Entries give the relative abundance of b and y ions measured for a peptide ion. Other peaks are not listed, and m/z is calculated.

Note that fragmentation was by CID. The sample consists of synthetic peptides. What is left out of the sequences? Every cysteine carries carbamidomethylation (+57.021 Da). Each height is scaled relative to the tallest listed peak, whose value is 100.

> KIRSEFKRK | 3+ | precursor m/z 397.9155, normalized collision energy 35
1) 614.362  10 b5
2) 532.322  100 y8++
3) 523.317  31 b8++
4) 475.780  4 y7++
5) 381.219  4 b6++
6) 354.214  8 y5++
7) 289.692  57 y4++

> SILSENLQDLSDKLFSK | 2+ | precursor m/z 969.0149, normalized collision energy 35
1) 1790.917  7 b16
2) 1736.906  4 y15
3) 1703.885  33 b15
4) 1623.822  21 y14
5) 1556.817  31 b14
6) 1536.790  9 y13
7) 1443.733  6 b13
8) 1407.748  45 y12
9) 1315.638  16 b12
10) 1293.705  32 y11
11) 1200.611  5 b11
12) 1180.621  49 y10
13) 1113.579  10 b10
14) 1052.562  54 y9
15) 1000.495  17 b9
16) 937.535  100 y8
17) 925.499  15 y16++
18) 895.962  11 b16++
19) 885.468  6 b8
20) 868.957  83 y15++
21) 852.446  3 b15++
22) 824.451  46 y7
23) 812.415  52 y14++
24) 778.912  2 b14++
25) 768.899  13 y13++
26) 757.409  16 b7
27) 737.419  16 y6
28) 722.370  9 b13++
29) 704.378  18 y12++
30) 647.356  3 y11++
31) 644.325  5 b6
32) 622.392  33 y5
33) 530.282  3 b5
34) 494.297  18 y4
35) 469.271  1 y8++
36) 401.239  2 b4
37) 381.213  20 y3
38) 314.207  2 b3

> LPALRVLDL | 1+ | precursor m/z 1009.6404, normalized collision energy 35
1) 896.556  23 y8
2) 878.546  100 b8
3) 799.504  3 y7
4) 763.519  6 b7
5) 650.435  2 b6
6) 551.366  5 b5

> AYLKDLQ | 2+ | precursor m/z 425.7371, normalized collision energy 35
1) 779.430  2 y6
2) 704.398  10 b6
3) 616.366  100 y5
4) 591.314  2 b5
5) 503.282  24 y4
6) 390.219  7 y6++
7) 375.187  2 y3
8) 348.192  12 b3
9) 308.687  1 y5++
10) 260.160  1 y2
11) 235.108  39 b2
12) 147.076  4 y1

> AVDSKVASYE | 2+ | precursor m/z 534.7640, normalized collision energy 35
1) 921.468  27 b9
2) 898.415  100 y8
3) 783.388  15 y7
4) 758.404  20 b8
5) 696.356  8 y6
6) 671.372  47 b7
7) 600.335  10 b6
8) 568.261  14 y5
9) 501.267  14 b5
10) 499.245  6 y9++
11) 469.193  11 y4
12) 461.237  4 b9++
13) 449.711  3 y8++
14) 398.156  31 y3
15) 373.172  7 b4
16) 311.124  19 y2
17) 286.140  7 b3
18) 251.137  7 b5++
19) 171.113  16 b2

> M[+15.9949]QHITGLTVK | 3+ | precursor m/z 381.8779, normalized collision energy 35
1) 618.382  42 y6
2) 526.244  11 b4
3) 517.334  100 y5
4) 499.260  16 b9++
5) 498.795  16 y9++
6) 460.313  11 y4
7) 449.726  5 b8++
8) 434.766  37 y8++
9) 413.160  42 b3
10) 366.237  32 y7++
11) 347.229  58 y3
12) 342.660  5 b6++
13) 314.150  37 b5++
14) 309.695  16 y6++
15) 263.626  16 b4++
16) 259.171  11 y5++
17) 246.181  11 y2
18) 230.660  11 y4++
19) 174.118  5 y3++
20) 147.113  11 y1

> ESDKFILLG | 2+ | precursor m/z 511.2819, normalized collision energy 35
1) 833.440  40 b7
2) 805.482  2 y7
3) 720.356  9 b6
4) 562.360  4 y5
5) 473.766  100 b8++
6) 460.204  21 b4
7) 417.224  9 b7++
8) 415.292  4 y4
9) 302.207  18 y3
10) 189.123  25 y2

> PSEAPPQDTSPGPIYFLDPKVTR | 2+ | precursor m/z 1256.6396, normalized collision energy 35
1) 1912.896  53 b18
2) 1805.943  2 y16
3) 1797.869  2 b17
4) 1690.916  20 y15
5) 1684.785  2 b16
6) 1589.869  5 y14
7) 1537.717  2 b15
8) 1502.837  16 y13
9) 1405.784  2 y12
10) 1374.654  3 b14
11) 1348.762  2 y11
12) 1208.113  1 y22++
13) 1138.625  4 y9
14) 1107.495  1 b11
15) 1100.076  13 y20++
16) 1064.557  71 y19++
17) 1016.031  1 y18++
18) 1010.443  8 b10
19) 975.562  5 y8
20) 923.411  2 b9
21) 903.475  3 y16++
22) 828.494  2 y7
23) 822.363  12 b8
24) 715.410  3 y6
25) 707.336  2 b7
26) 600.383  100 y5

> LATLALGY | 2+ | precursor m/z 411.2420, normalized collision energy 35
1) 708.393  100 y7
2) 640.403  74 b7
3) 536.308  13 y5
4) 423.224  70 y4
5) 399.260  13 b4
6) 286.176  17 b3
7) 182.081  100 y1

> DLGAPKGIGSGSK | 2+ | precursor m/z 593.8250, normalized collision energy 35
1) 1040.537  3 b12
2) 958.532  18 y11
3) 953.505  1 b11
4) 901.510  4 y10
5) 830.473  100 y9
6) 752.430  4 b8
7) 733.420  5 y8
8) 639.346  1 b7
9) 605.325  21 y7
10) 548.304  3 y6
11) 536.311  98 y12++
12) 479.769  53 y11++
13) 451.259  10 y10++
14) 435.220  9 y5
15) 415.740  32 y9++
16) 378.198  2 y4
17) 367.214  2 y8++
18) 357.177  13 b4
19) 291.166  2 y3
20) 286.140  35 b3
21) 234.145  1 y2
22) 229.118  13 b2

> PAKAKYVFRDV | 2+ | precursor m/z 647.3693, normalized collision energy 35
1) 1125.641  7 y9
2) 997.547  51 y8
3) 926.509  61 y7
4) 905.524  5 b8
5) 798.414  87 y6
6) 758.456  13 b7
7) 659.388  4 b6
8) 635.351  41 y5
9) 598.843  43 y10++
10) 588.830  100 b10++
11) 563.324  43 y9++
12) 536.283  22 y4
13) 531.316  40 b9++
14) 499.277  4 y8++
15) 496.324  21 b5
16) 463.758  2 y7++
17) 453.266  1 b8++
18) 389.214  5 y3
19) 368.229  29 b4
20) 297.192  16 b3

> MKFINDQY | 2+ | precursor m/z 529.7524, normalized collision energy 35
1) 927.457  9 y7
2) 877.424  60 b7
3) 799.362  84 y6
4) 749.365  26 b6
5) 652.294  6 y5
6) 634.338  22 b5
7) 539.210  30 y4
8) 520.295  100 b4
9) 464.232  1 y7++
10) 439.215  25 b7++
11) 425.167  31 y3
12) 407.211  9 b3
13) 375.186  6 b6++
14) 310.140  14 y2
15) 260.651  7 b4++
16) 260.143  37 b2
17) 182.081  29 y1

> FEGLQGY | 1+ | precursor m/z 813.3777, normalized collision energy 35
1) 666.309  4 y6
2) 632.304  63 b6
3) 575.282  100 b5
4) 537.267  23 y5
5) 480.245  6 y4
6) 447.224  26 b4
7) 367.161  38 y3
8) 334.140  28 b3
9) 277.118  11 b2